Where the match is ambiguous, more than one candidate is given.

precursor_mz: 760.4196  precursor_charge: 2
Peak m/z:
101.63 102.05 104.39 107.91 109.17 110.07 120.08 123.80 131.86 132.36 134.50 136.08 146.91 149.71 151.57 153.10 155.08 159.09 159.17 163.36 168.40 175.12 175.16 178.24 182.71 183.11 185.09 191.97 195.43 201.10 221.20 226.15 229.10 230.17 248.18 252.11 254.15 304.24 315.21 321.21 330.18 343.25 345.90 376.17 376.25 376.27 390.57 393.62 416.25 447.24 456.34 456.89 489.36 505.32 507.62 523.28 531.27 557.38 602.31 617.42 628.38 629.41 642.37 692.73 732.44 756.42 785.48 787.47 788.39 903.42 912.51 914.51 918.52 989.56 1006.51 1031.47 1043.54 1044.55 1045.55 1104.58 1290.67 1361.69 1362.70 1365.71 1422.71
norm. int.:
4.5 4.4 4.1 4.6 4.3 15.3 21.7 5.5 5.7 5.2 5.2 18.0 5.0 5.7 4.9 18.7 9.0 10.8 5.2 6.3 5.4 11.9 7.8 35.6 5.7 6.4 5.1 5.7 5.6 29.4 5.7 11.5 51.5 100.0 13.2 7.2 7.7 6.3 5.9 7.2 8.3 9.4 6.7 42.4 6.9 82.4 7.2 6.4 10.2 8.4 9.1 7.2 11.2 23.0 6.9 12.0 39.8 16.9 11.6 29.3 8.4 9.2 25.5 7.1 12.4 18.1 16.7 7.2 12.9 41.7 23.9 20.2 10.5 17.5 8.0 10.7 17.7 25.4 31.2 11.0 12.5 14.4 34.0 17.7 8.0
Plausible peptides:
* [TMT6plex]-WDAWN[Deamidated]QLK[TMT6plex] (confidence 99%)
Modifications: a TMT 6/10/11-plex tag on the N-terminus, deamidation on N5 and a TMT 6/10/11-plex tag on K8
Chemical formula: C66[13C]8H108N14[15N]2O18
Error: +0.6 ppm
Intensity explained: 32%
Bond coverage: 7 of 7
From protein: Acyl-CoA-binding protein (REEP5, A0ABI7WN12)
Location: 146-153
Taxon: Felis catus
Residues the ladder does not order: none
Peak assignments: 376.27 y1, 489.36 y2, 617.42 y3, 732.44 y4, 918.52 y5, 989.56 y6, 1104.58 y7, 416.25 b1, 531.27 b2, 602.31 b3, 788.39 b4, 903.42 b5, 1031.47 b6, 159.09 imm. W, 230.17 intact tag

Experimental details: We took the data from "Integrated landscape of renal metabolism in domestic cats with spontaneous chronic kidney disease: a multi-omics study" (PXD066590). The sample was prepared from Felis catus. The sample: material: kidney medulla. Digestion was done with trypsin. Instrument used: Orbitrap Fusion Lumos.